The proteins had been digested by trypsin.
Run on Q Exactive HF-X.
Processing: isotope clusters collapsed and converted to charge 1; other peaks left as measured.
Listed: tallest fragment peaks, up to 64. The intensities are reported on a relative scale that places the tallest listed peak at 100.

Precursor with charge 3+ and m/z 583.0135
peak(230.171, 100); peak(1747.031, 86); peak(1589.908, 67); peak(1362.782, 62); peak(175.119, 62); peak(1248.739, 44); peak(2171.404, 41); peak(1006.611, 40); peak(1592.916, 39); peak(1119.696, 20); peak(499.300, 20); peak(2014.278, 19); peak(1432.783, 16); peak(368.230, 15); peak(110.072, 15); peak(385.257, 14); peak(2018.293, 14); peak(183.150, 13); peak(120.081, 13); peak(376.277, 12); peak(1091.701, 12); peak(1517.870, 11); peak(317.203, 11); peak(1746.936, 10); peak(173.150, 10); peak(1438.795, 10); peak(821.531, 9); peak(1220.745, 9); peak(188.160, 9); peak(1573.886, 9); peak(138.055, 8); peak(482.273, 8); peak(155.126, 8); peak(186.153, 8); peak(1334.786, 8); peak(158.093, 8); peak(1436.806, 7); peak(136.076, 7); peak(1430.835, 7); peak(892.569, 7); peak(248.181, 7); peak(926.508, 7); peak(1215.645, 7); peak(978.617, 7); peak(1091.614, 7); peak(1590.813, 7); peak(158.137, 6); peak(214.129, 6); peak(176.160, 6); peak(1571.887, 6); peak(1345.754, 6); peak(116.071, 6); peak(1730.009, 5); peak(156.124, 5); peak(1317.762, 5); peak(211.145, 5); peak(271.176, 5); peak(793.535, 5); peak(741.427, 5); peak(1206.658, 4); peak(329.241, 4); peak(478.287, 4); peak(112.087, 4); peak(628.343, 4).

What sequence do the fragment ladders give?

From precursor m/z 583.0135 and charge 3+, the neutral mass comes to 1746.019 Da.

y ladder from the C-terminus, baseline water + proton = 19.018:
y1 175.119: +156.101 = R
y3 385.257: +210.138 = a gap consistent with L/I + P
y4 499.300: +114.043 = N
y5 628.343: +129.043 = E
y6 741.427: +113.084 = L/I
y8 926.508: +185.081 = a gap consistent with A + N, or G + Q
y10 1430.835: +504.327 = a gap consistent with F + K(+229.16)
Spacing between the final y ion and MH+: 316.19 = S with the terminal +229.16

b series, N-terminal end first, starting from the mass of a proton (1.007):
b1 317.203: +316.196 = S with the terminal +229.16
b3 821.531: +504.328 = a gap consistent with F + K(+229.16)
b4 892.569: +71.038 = A
b5 1006.611: +114.042 = N
b6 1119.696: +113.085 = L/I
b7 1248.739: +129.043 = E
b8 1362.782: +114.043 = N
Beyond the last b ion, up to the whole peptide (MH+, less water): 366.23 = residues not identified by this step

Reading, N- to C-terminus: (tmt)-S[gap 504.328]ANLEN[gap 210.138]R (unresolved stretches are given as masses). Leu and Ile weigh the same, so both are written L.

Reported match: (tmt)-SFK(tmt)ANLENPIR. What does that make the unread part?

- FK(tmt): calculated 504.326, observed 504.328
- PI: calculated 210.137, observed 210.138
Calculated mass 1746.019 Da; observed 1746.019 Da.

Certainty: 99%
Identified fragments: y1 (175.119), y3 (385.257), y4 (499.300), y5 (628.343), y6 (741.427), y8 (926.508), y10 (1430.835), b1 (317.203), b3 (821.531), b4 (892.569), b5 (1006.611), b6 (1119.696), b7 (1248.739), b8 (1362.782), y1-NH3 (158.093), y2-NH3 (271.176), y3-NH3 (368.230), y4-NH3 (482.273), b8-NH3 (1345.754), a3 (793.535), a5 (978.617), a6 (1091.701), a7 (1220.745), a8 (1334.786), precursor (1747.031), imm. R-NH3 (112.087), imm. F (120.081), intact tag (230.171)